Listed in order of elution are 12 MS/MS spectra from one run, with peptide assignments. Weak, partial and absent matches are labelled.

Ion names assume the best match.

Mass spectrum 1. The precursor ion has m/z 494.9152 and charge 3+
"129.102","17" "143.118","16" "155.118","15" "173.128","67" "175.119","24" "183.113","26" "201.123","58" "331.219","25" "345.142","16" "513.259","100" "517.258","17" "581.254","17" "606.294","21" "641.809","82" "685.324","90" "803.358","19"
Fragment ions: 175.119: y1; 331.219: y2; 513.259: y9++; 606.294: y11++; 641.809: y12++; 685.324: y13++; 201.123: b2; 183.113: b2-H2O; 173.128: a2; 345.142: int SAGE
Peptide candidates:
  ISAGEPGGPQEERR, 90%
Theoretical neutral mass: 1481.7223 Da | Cleavages seen: 6 of 13

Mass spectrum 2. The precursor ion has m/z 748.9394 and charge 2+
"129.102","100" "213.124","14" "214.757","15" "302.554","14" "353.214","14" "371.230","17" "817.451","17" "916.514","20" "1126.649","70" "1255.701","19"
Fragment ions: 817.451: y8; 916.514: y9; 1126.649: y11; 1255.701: y12; 371.230: b3; 129.102: y1-H2O; 353.214: b3-H2O
Peptide candidates:
  KIEPIVLETANAAK, 90%
Theoretical neutral mass: 1495.8610 Da | Cleavages seen: 4 of 13

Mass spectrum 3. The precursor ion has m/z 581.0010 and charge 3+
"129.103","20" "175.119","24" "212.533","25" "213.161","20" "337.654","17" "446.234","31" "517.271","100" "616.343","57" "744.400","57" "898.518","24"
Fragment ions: 175.119: y1; 446.234: y4; 517.271: y5; 616.343: y6; 744.400: y7; 898.518: b8; 213.161: int LV
Peptide candidates:
  LKVEDVTLVQVASPSR, 90%
Theoretical neutral mass: 1739.9781 Da | Cleavages seen: 6 of 15

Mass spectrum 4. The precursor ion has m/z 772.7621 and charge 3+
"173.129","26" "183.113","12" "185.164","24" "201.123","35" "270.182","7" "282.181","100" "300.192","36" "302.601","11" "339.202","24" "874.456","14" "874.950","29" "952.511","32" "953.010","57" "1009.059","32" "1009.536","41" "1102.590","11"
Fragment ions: 874.456: y15++; 952.511: y17++; 1009.059: y18++; 201.123: b2; 300.192: b3; 183.113: b2-H2O; 282.181: b3-H2O; 173.129: a2; 270.182: int VIG; 874.950: y15++ 13C; 953.010: y17++ 13C
Peptide candidates:
  ISVIGVGPERDQVVVRHDLLD, 60%

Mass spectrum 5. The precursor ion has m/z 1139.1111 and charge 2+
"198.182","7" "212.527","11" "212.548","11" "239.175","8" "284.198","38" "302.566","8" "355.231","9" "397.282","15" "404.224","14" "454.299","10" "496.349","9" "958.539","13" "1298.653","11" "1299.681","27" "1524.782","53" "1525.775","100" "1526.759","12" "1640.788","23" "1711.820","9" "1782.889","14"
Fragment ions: 404.224: y4; 958.539: y9; 1298.653: y12; 1524.782: y14; 284.198: b3; 397.282: b4; 496.349: b5
Peptide candidates:
  LAVLVAADPEPQDQVVEVAGTR, 90%
Theoretical neutral mass: 2276.2012 Da | Cleavages seen: 7 of 21

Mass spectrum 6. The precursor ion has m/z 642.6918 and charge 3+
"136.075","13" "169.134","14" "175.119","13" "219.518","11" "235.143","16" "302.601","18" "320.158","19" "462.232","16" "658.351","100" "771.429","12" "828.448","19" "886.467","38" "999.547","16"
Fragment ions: 175.119: y1; 462.232: y4; 658.351: y6; 771.429: y7; 886.467: y8; 999.547: y9; 828.448: b8
Peptide candidates:
  LAGKDITEVLDLPVSEAR, 90%
Theoretical neutral mass: 1925.0470 Da | Cleavages seen: 7 of 17

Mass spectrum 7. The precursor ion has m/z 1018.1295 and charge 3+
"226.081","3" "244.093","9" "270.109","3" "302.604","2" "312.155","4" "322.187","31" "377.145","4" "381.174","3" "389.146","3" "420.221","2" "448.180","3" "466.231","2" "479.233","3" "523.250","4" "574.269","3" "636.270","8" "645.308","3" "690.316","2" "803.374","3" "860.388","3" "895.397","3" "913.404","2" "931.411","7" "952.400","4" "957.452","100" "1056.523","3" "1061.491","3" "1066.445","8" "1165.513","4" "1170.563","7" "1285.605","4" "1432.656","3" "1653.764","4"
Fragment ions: 322.187: y2; 574.269: y4; 645.308: y5; 803.374: y7; 860.388: y8; 957.452: y9; 479.233: y9++; 1056.523: y10; 1170.563: y11; 1285.605: y12; 1432.656: y13; 1061.491: y20++; 931.411: b10; 244.093: b3-H2O; 448.180: b5-H2O; 913.404: b10-H2O; 270.109: int GPD; 312.155: int PVD; 377.145: int FDN; 466.231: int PDGPV
Peptide candidates:
  SSSFGPDGPVPVDSAGYFDNVPGGTAHDFR, 90%
Theoretical neutral mass: 3051.3635 Da | Cleavages seen: 11 of 29

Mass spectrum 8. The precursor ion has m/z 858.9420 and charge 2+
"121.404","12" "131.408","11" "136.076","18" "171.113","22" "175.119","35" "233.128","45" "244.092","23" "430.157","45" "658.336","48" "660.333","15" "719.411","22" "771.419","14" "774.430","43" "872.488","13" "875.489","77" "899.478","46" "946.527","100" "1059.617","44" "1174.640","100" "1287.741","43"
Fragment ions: 175.119: y1; 719.411: y7; 875.489: y9; 946.527: y10; 1059.617: y11; 1174.640: y12; 1287.741: y13; 430.157: b5; 244.092: int ADG
Peptide candidates:
  DADGAIDIAGVSATTLAR, 90%
Theoretical neutral mass: 1715.8690 Da | Cleavages seen: 7 of 17

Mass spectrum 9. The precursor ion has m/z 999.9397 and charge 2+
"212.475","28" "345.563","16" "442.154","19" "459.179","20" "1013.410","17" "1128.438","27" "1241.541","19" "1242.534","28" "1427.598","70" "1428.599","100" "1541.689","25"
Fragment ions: 1013.410: y8; 1128.438: y9; 1427.598: y11; 459.179: b5; 442.154: b5-NH3; 1428.599: y11 13C
Peptide candidates:
  SEGNAIWLDAEMC(cam)SPYR, 90%
Theoretical neutral mass: 1997.8611 Da | Cleavages seen: 4 of 16

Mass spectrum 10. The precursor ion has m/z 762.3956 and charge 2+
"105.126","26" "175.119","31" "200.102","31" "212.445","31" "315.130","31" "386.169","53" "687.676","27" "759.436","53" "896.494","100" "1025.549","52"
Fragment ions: 175.119: y1; 759.436: y7; 896.494: y8; 1025.549: y9; 315.130: b3; 386.169: b4; 200.102: int AQ
Peptide candidates:
  DAQALEHELASLAR, 90%
Theoretical neutral mass: 1522.7740 Da | Cleavages seen: 6 of 13

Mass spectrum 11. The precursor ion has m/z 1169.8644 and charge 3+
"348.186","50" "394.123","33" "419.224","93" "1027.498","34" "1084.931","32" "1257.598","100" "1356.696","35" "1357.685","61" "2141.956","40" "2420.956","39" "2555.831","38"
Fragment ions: 348.186: y3; 419.224: y4; 1027.498: b9; 1257.598: b11; 1356.696: b12; 394.123: int DYD
Peptide candidates:
  ELGELRDVDMVVYDEDFDYDDAAKDAVASNK, 60%

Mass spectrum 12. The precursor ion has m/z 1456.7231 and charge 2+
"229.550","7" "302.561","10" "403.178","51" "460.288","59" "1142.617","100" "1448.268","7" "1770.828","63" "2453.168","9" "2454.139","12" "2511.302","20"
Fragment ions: 460.288: y4; 1142.617: y11; 403.178: b3; 1770.828: b16; 2453.168: b23
Peptide candidates:
  RMDSILTSTYGSETLDGVLSPNDTLAR, 60%

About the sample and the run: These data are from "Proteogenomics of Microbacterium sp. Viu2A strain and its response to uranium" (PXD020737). Origin (species): Microbacterium sp. Proteins separated briefly by SDS-PAGE, excised as polyacrylamide bands, trypsin-digested; peptides analysed by nanoLC-MS/MS on a Q Exactive HF with a 180-min gradient. The sample: strain: Viu2A. Peptides were produced with trypsin as the protease. The mass spectrometer used for acquisition was Q Exactive HF.